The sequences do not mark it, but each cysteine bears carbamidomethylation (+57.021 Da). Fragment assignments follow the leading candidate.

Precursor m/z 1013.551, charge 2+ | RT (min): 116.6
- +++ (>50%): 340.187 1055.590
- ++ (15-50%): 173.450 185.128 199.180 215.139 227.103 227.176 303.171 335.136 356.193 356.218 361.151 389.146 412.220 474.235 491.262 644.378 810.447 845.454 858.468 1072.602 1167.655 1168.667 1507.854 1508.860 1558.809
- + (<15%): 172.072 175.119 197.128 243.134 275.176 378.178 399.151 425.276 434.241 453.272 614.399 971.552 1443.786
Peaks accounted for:
* 434.241 = y3
* 644.378 = y5
* 845.454 = y7
* 1055.590 = y9
* 1168.667 = y10
* 1507.854 = y13
* 185.128 = b2
* 356.193 = b4
* 335.136 = internal-NGY
* 340.187 = internal-PEI
* 356.218 = internal-EII
* 412.220 = internal-PLSN
* 453.272 = internal-PEII
* 1508.860 = y13 M+1
Interpretation: LANGYPEIIPLSNPITWK
Confidence: 90%
Modifications: none
Formula: C96H148N22O26
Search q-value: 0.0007
Protein: DUF4198 domain-containing protein (HMPREF0397_1623, D5REI8)
Protein positions: 158-175

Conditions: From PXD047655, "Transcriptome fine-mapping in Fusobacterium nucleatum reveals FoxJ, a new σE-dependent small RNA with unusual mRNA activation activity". This one is from Fusobacterium nucleatum subsp. nucleatum ATCC 23726. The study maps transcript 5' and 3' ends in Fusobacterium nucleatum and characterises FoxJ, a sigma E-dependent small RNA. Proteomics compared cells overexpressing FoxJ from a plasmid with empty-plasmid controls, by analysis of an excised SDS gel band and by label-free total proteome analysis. Experimental condition: strain: ATCC 23726; material: cells; genome: NZ_CP028109.1. Digestion protease: trypsin. Fragmentation by HCD; spectra measured on Orbitrap Fusion.